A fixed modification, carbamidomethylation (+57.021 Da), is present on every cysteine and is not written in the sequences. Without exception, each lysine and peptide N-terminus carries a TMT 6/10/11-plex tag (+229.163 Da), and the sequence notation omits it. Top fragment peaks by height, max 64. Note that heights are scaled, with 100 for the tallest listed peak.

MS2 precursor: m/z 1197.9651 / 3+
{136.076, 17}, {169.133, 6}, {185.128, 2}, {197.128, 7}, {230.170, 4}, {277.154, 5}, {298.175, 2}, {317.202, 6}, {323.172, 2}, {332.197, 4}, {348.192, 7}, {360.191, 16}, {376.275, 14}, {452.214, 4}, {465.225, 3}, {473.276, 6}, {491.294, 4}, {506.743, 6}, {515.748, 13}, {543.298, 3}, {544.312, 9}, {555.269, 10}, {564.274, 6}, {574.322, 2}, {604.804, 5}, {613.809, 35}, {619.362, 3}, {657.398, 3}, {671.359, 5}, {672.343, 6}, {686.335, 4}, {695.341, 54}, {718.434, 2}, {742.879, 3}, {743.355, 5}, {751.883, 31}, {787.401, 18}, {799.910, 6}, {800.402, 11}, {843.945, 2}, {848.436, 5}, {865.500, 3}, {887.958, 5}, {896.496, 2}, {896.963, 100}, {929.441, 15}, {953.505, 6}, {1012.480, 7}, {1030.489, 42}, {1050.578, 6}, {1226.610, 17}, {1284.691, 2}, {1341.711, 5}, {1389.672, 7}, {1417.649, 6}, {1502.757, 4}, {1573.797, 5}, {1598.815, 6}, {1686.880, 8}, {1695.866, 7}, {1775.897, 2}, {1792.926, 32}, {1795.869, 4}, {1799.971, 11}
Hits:
#1 SPEEGAETPVYLALLPPGAEGPHGQFVQDK | 0.99
Mass error: +2.0 ppm
Share of listed intensity explained: 67%
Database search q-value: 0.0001
Assignments:
* 376.28 = y(1)
* 619.36 = y(3)
* 718.43 = y(4)
* 865.50 = y(5)
* 1050.58 = y(7)
* 1284.69 = y(9)
* 1341.71 = y(10)
* 671.36 = y(10)^2
* 1598.82 = y(13)
* 799.91 = y(13)^2
* 1695.87 = y(14)
* 848.44 = y(14)^2
* 1792.93 = y(15)
* 896.96 = y(15)^2
* 953.51 = y(16)^2
* 317.20 = b(1)
* 543.30 = b(3)
* 672.34 = b(4)
* 800.40 = b(6)
* 929.44 = b(7)
* 1030.49 = b(8)
* 1226.61 = b(10)
* 1389.67 = b(11)
* 1502.76 = b(12)
* 1573.80 = b(13)
* 1686.88 = b(14)
* 1799.97 = b(15)
* 1775.90 = y(15)-NH3
* 887.96 = y(15)-H2O^2
* 1012.48 = b(8)-H2O
* 169.13 = int. PV-CO
* 185.13 = int. LA
* 197.13 = int. PV
* 277.15 = int. YL
* 298.18 = int. TPV
* 323.17 = int. PPGA
* 348.19 = int. YLA
* 360.19 = int. PVY
* 452.21 = int. PPGAE
* 473.28 = int. PVYL
* 544.31 = int. PVYLA
* 657.40 = int. PVYLAL
* 136.08 = imm(Y)
* 230.17 = cleaved tag

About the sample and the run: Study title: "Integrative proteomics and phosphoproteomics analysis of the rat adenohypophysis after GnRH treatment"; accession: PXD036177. The sample under study is from Rattus norvegicus. Conditions of this sample: material: adenohypophysis; multiplexed conditions: negative control and GnRH (gonadorelin) treated. Digestion of the proteins employed trypsin. For these measurements the instrument was Q Exactive HF and fragmentation was done by HCD.